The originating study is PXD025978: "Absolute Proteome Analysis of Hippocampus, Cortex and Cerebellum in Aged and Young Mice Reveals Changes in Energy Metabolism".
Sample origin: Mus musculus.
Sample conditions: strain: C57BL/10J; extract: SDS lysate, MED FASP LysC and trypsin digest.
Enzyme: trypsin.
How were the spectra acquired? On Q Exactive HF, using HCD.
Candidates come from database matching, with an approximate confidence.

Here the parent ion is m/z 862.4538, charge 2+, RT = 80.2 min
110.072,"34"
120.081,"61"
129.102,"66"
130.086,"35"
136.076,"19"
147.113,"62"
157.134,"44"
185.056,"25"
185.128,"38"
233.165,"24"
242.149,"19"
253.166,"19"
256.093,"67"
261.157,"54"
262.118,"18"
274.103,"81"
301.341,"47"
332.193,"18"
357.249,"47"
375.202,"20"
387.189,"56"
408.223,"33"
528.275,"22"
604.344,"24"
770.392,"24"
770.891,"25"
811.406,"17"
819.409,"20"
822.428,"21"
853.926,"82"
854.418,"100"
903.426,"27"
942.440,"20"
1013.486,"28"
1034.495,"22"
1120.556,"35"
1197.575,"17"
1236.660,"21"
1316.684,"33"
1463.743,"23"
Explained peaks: 120.081 immonium F, 129.102 y1-H2O, 130.086 y1-NH3, 147.113 y1, 157.134 a2, 185.128 b2, 261.157 y2, 408.223 y3, 604.344 y5, 770.392 y13 2+, 770.891 y13 2+ 13C, 1120.556 b10, 1316.684 b12, 1463.743 b13
Top candidate: ALSSESFERLPVFNK
ID confidence: 90%
Runners-up: none found
Elemental formula: C78H122N20O24
Calculated mass: 1722.8941 Da
Precursor mass error: -0.6 ppm
Matched intensity: 39%
Protein: [Pyruvate dehydrogenase (acetyl-transferring)] kinase isozyme 3, mitochondrial (Pdk3, Q922H2)
Protein's organism: Mus musculus
Order taken from the database: A1-L2, S3-L10, P11-V12